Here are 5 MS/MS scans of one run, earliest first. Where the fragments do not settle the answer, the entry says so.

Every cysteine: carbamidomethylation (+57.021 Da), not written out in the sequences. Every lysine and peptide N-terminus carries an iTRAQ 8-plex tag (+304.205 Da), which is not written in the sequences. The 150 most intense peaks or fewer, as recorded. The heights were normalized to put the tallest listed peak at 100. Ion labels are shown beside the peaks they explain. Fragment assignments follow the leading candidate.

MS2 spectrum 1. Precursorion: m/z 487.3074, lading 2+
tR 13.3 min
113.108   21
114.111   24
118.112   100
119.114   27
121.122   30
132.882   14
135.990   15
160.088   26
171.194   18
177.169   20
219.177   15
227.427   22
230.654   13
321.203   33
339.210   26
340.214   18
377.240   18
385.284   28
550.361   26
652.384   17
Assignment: no reliable match

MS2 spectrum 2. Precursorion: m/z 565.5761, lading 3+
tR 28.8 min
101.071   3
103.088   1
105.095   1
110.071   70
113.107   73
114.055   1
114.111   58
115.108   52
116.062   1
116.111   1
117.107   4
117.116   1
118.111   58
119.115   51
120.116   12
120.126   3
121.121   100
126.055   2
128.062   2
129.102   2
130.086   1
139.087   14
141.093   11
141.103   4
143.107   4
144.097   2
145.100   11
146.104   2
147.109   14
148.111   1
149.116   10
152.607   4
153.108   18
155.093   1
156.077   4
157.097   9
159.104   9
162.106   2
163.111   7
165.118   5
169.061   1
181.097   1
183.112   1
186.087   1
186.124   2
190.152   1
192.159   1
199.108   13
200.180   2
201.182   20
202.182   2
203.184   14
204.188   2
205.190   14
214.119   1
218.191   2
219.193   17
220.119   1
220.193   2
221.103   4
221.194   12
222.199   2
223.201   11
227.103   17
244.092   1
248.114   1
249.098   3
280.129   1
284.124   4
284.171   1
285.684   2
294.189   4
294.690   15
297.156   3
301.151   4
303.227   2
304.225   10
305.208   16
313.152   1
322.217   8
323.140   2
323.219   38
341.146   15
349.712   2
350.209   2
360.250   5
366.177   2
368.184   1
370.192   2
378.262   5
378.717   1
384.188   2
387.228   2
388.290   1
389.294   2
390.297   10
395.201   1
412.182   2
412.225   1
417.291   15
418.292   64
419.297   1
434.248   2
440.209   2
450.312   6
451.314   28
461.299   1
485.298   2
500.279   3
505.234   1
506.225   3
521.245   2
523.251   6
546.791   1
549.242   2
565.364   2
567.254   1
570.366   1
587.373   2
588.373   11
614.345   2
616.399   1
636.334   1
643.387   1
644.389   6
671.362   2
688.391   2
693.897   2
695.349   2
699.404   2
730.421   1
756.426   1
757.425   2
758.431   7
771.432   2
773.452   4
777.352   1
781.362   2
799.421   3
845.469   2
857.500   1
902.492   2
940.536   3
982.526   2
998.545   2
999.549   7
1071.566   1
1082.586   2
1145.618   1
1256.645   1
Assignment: no reliable match

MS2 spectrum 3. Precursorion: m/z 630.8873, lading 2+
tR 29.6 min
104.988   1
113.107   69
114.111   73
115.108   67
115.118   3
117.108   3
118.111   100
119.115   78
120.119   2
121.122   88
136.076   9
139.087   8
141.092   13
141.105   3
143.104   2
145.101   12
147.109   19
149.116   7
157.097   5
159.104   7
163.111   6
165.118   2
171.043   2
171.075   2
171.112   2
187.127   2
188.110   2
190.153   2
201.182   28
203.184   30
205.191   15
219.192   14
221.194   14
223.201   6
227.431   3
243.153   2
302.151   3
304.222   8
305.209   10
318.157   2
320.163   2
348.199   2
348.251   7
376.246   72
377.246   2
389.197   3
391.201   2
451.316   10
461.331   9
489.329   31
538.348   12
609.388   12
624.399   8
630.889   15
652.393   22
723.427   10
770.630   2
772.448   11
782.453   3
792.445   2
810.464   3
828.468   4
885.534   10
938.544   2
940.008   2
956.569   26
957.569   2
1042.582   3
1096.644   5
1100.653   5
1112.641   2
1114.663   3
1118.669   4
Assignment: not identified

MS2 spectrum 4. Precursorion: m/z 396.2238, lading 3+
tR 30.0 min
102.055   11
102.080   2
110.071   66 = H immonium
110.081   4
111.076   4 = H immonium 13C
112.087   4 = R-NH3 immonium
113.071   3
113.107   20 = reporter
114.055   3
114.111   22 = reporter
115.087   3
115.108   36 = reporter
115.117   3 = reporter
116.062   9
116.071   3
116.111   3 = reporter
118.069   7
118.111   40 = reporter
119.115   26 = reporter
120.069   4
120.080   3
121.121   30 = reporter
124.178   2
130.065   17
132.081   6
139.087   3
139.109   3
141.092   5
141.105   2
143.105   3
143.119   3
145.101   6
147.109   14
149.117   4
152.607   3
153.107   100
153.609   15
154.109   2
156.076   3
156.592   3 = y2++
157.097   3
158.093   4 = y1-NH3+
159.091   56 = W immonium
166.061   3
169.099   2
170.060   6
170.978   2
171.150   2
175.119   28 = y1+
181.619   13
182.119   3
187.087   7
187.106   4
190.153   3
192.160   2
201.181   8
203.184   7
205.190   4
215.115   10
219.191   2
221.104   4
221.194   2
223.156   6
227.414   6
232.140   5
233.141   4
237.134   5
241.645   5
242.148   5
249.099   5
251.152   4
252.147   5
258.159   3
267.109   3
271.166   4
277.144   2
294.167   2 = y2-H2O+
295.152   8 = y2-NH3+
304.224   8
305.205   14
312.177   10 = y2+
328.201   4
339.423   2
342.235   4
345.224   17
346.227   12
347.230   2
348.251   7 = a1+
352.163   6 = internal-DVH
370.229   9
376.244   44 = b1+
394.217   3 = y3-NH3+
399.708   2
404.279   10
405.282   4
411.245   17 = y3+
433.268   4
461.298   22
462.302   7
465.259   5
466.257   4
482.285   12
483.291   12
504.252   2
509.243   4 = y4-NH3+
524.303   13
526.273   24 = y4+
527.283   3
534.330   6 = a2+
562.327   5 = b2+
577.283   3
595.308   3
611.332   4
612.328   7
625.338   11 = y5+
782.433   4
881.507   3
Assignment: AWVDVHR (prob. 0.90)

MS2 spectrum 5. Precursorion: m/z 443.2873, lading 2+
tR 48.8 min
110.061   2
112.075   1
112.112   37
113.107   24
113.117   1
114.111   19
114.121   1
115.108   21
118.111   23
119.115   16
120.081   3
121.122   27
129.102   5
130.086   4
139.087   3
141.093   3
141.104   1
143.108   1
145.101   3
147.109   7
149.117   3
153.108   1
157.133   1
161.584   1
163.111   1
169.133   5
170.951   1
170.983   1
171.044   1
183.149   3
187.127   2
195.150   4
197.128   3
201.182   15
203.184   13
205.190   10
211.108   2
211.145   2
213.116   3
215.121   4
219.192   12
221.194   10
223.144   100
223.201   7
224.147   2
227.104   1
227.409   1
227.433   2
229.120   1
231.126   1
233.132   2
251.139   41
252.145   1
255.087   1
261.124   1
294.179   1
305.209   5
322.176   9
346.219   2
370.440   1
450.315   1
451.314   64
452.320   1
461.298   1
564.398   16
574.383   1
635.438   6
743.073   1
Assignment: unknown

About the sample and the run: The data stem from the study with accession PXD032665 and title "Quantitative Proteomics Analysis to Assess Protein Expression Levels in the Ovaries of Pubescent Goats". organism=Capra hircus. Experimental condition: strain: Anhui white goat; material: ovary; itraq mix: prepubertal and pubertal ovaries. The protein sample was treated with trypsin for digestion. Spectra were acquired on Q Exactive HF.